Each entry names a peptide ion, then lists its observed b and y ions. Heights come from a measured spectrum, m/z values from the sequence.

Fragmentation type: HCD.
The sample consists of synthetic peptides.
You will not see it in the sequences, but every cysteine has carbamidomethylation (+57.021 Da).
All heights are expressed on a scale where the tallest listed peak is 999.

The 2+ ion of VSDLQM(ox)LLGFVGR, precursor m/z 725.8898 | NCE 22
<pre>
1351.704,10 = y_12
1276.661,20 = b_12
1264.672,50 = y_11
1219.639,160 = b_11
1149.645,30 = y_10
1120.571,140 = b_10
1036.561,240 = y_9
973.502,80 = b_9
916.481,310 = b_8
908.502,300 = y_8
803.397,190 = b_7
761.467,240 = y_7
690.313,120 = b_6
676.356,140 = y_12^2+
648.383,420 = y_6
632.840,150 = y_11^2+
575.326,90 = y_10^2+
543.277,170 = b_5
535.299,999 = y_5
518.784,100 = y_9^2+
478.277,210 = y_4
415.219,160 = b_4
331.209,340 = y_3
302.135,180 = b_3
232.140,609 = y_2
187.108,50 = b_2
175.119,70 = y_1
</pre>

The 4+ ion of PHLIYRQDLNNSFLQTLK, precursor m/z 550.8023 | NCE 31
<pre>
1136.621,30 = b_9
1023.537,30 = b_8
836.488,130 = y_7
799.907,40 = b_13^2+
749.456,619 = y_6
726.373,260 = b_12^2+
685.365,30 = b_17^3+
682.857,539 = b_11^2+
625.836,749 = b_10^2+
624.350,30 = b_5
602.387,999 = y_5
568.814,280 = b_9^2+
512.272,480 = b_8^2+
489.303,360 = y_4
484.585,70 = b_12^3+
461.287,70 = b_4
455.574,70 = b_11^3+
390.729,30 = b_6^2+
375.231,70 = y_6^2+
361.245,220 = y_3
348.203,130 = b_3
341.851,30 = b_8^3+
301.697,60 = y_5^2+
260.197,140 = y_2
235.119,619 = b_2
147.113,320 = y_1
</pre>

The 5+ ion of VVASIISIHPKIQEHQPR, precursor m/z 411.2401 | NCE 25
<pre>
791.944,50 = y_13^2+
735.402,90 = y_12^2+
691.886,20 = y_11^2+
666.332,10 = y_5
635.344,120 = y_10^2+
618.683,20 = y_16^3+
595.004,90 = y_15^3+
566.815,410 = y_9^2+
565.993,90 = y_14^3+
537.289,30 = y_4
528.299,569 = y_13^3+
518.288,20 = y_8^2+
490.604,999 = y_12^3+
470.297,40 = b_5
461.593,70 = y_11^3+
454.241,20 = y_7^2+
423.899,340 = y_10^3+
400.230,30 = y_3
378.212,30 = y_9^3+
357.213,80 = b_4
272.172,40 = y_2
270.181,50 = b_3
269.148,20 = y_4^2+
199.144,150 = b_2
</pre>

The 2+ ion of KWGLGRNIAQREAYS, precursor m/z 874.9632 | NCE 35
<pre>
1124.632,227 = b_10
1051.517,500 = y_9
996.574,272 = b_9
937.474,363 = y_8
925.537,227 = b_8
824.390,409 = y_7
822.442,999 = b_14^2+
812.453,136 = b_7
810.916,409 = y_14^2+
753.353,182 = y_6
740.910,409 = b_13^2+
717.876,318 = y_13^2+
705.392,772 = b_12^2+
698.410,318 = b_6
689.365,136 = y_12^2+
640.870,636 = b_11^2+
632.823,272 = y_11^2+
625.294,182 = y_5
562.820,136 = b_10^2+
498.791,91 = b_9^2+
485.287,91 = b_4
372.203,91 = b_3
340.150,91 = y_3
315.182,272 = b_2
269.113,272 = y_2
</pre>

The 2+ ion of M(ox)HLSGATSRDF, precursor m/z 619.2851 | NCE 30
<pre>
1090.528,59 = y_10
953.469,764 = y_9
840.385,999 = y_8
753.353,250 = y_7
696.331,59 = y_6
625.294,88 = y_5
613.276,29 = b_6
545.767,206 = y_10^2+
542.239,44 = b_5
536.746,88 = b_10^2+
524.246,44 = y_4
485.218,59 = b_4
479.232,29 = b_9^2+
398.186,382 = b_3
285.102,646 = b_2
166.086,29 = y_1
</pre>

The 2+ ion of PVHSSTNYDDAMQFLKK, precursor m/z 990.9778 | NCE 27
<pre>
1647.768,62 = y_14
1560.736,62 = y_13
1446.595,62 = b_13
1372.657,62 = y_11
1258.614,62 = y_10
1116.459,140 = b_10
1001.432,156 = b_9
980.523,156 = y_8
942.451,62 = y_16^2+
917.925,62 = b_16^2+
892.917,999 = y_15^2+
886.405,140 = b_8
865.496,250 = y_7
797.336,94 = b_14^2+
723.801,78 = b_13^2+
723.342,62 = b_7
663.419,78 = y_5
535.360,156 = y_4
508.251,78 = b_5
421.219,156 = b_4
388.292,47 = y_3
334.187,312 = b_3
275.208,156 = y_2
</pre>

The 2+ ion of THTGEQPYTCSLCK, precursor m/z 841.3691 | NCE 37
<pre>
1443.624,50 = y_12
1342.577,50 = y_11
1156.513,10 = y_9
1028.454,270 = y_8
1015.448,10 = b_9
931.401,40 = y_7
914.400,30 = b_8
768.338,150 = y_6
722.316,10 = y_12^2+
667.290,130 = y_5
654.284,160 = b_6
526.226,60 = b_5
507.260,90 = y_4
420.228,70 = y_3
397.183,20 = b_4
340.162,150 = b_3
307.143,360 = y_2
239.114,999 = b_2
147.113,80 = y_1
</pre>

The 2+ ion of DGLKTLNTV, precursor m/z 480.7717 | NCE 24
<pre>
843.457,549 = b_8
788.488,60 = y_7
742.409,999 = b_7
675.404,360 = y_6
628.366,350 = b_6
547.309,30 = y_5
515.282,100 = b_5
422.232,410 = b_8^2+
394.747,20 = y_7^2+
371.708,200 = b_7^2+
333.177,80 = y_3
286.140,210 = b_3
258.145,90 = b_5^2+
219.134,749 = y_2
173.056,130 = b_2
118.086,509 = y_1
</pre>

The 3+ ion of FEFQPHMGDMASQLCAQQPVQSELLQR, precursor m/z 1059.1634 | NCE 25
<pre>
1978.824,30 = b_17
1850.766,30 = b_16
1779.729,20 = b_15
1669.869,20 = y_14
1619.698,100 = b_14
1556.785,70 = y_13
1506.614,70 = b_13
1396.754,80 = y_12
1378.555,30 = b_12
1325.717,90 = y_11
1312.623,50 = y_23^2+
1291.523,60 = b_11
1220.486,30 = b_10
1216.035,20 = b_21^2+
1197.659,190 = y_10
1152.006,10 = b_20^2+
1089.446,30 = b_9
1069.600,999 = y_9
1053.945,210 = b_18^2+
989.916,120 = b_17^2+
974.419,10 = b_8
972.547,50 = y_8
925.887,70 = b_16^2+
917.397,30 = b_7
890.368,90 = b_15^2+
873.479,150 = y_7
835.438,10 = y_14^2+
810.353,80 = b_14^2+
786.357,10 = b_6
778.896,10 = y_13^2+
753.811,40 = b_13^2+
745.420,130 = y_6
663.362,10 = y_11^2+
658.388,30 = y_5
646.265,10 = b_11^2+
599.333,30 = y_10^2+
552.245,40 = b_4
535.304,150 = y_9^2+
529.346,60 = y_4
424.187,20 = b_3
416.262,80 = y_3
303.178,70 = y_2
277.118,80 = b_2
175.119,50 = y_1
</pre>

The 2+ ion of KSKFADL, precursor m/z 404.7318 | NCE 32
<pre>
680.361,999 = y_6
677.362,300 = b_6
593.329,170 = y_5
562.335,200 = b_5
491.298,40 = b_4
465.234,170 = y_4
344.229,110 = b_3
339.184,170 = b_6^2+
318.166,40 = y_3
281.671,20 = b_5^2+
247.129,579 = y_2
216.134,490 = b_2
132.102,749 = y_1
</pre>

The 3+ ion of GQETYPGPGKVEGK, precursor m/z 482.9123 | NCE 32
<pre>
1031.552,20 = y_10
868.489,579 = y_9
771.436,200 = y_8
714.414,190 = y_7
631.325,60 = y_12^2+
617.362,60 = y_6
566.803,60 = y_11^2+
560.340,20 = y_5
516.280,190 = y_10^2+
434.748,999 = y_9^2+
432.245,50 = y_4
386.222,100 = y_8^2+
357.711,180 = y_7^2+
333.177,40 = y_3
315.130,20 = b_3
204.134,150 = y_2
186.087,320 = b_2
147.113,40 = y_1
</pre>

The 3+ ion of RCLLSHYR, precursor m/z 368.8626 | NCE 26
<pre>
948.472,10 = y_7
788.441,10 = y_6
675.357,80 = y_5
630.339,240 = b_5
562.273,919 = y_4
543.307,340 = b_4
475.241,509 = y_3
474.740,40 = y_7^2+
430.223,999 = b_3
384.203,40 = b_6^2+
338.182,569 = y_2
317.139,480 = b_2
315.673,50 = b_5^2+
281.640,250 = y_4^2+
272.157,20 = b_4^2+
238.124,380 = y_3^2+
175.119,120 = y_1
</pre>

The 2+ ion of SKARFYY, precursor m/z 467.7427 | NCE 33
<pre>
847.446,30 = y_6
753.404,130 = b_6
719.351,999 = y_5
648.314,80 = y_4
590.341,70 = b_5
443.272,60 = b_4
424.227,80 = y_6^2+
377.206,50 = b_6^2+
345.145,40 = y_2
287.171,10 = b_3
216.134,60 = b_2
182.081,200 = y_1
</pre>